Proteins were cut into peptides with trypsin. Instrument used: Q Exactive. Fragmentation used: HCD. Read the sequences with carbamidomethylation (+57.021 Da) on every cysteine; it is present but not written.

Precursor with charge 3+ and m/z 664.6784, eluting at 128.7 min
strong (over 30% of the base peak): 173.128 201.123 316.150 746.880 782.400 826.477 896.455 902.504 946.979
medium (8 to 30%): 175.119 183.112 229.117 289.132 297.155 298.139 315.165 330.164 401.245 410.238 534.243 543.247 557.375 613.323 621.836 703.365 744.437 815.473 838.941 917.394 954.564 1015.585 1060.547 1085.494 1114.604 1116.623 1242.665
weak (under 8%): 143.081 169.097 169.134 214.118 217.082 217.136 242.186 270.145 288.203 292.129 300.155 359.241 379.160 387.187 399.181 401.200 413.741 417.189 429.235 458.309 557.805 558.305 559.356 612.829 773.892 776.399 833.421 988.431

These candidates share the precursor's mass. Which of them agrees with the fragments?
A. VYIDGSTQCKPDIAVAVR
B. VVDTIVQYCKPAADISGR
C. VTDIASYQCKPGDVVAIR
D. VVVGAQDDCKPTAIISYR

The answer is C.

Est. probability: 0.99
What each peak is:
173.128  a(2)
175.119  y(1)
183.112  b(2)-H2O
201.123  b(2)
217.082  internal-TD
229.117  internal-DI
288.203  y(2)
289.132  internal-CK
292.129  internal-YQ
298.139  b(3)-H2O
300.155  internal-DIA
316.150  b(3)
330.164  internal-TDI
359.241  y(3)
379.160  internal-SYQ
387.187  internal-DIAS
401.200  internal-TDIA
413.741  y(8)++
417.189  internal-QCK
429.235  b(4)
458.309  y(4)
557.375  y(5)
557.805  y(10)++
558.305  y(10)++ iso1
612.829  y(11)-H2O++
613.323  y(11)-NH3++
621.836  y(11)++
703.365  y(12)++
746.880  y(13)++
773.892  y(14)-NH3++
782.400  y(14)++
826.477  y(8)
838.941  y(15)++
896.455  y(16)++
946.979  y(17)++
954.564  y(9)
1114.604  y(10)
1242.665  y(11)
Further peaks fit a co-eluting peptide: AAATISANASAIIR (2+, m/z 665.38): b(2) 143.081, b(3) 214.118, b(4) 315.165, y(5) 559.356, y(7) 744.437, y(8) 815.473, y(9) 902.504, y(10) 1015.585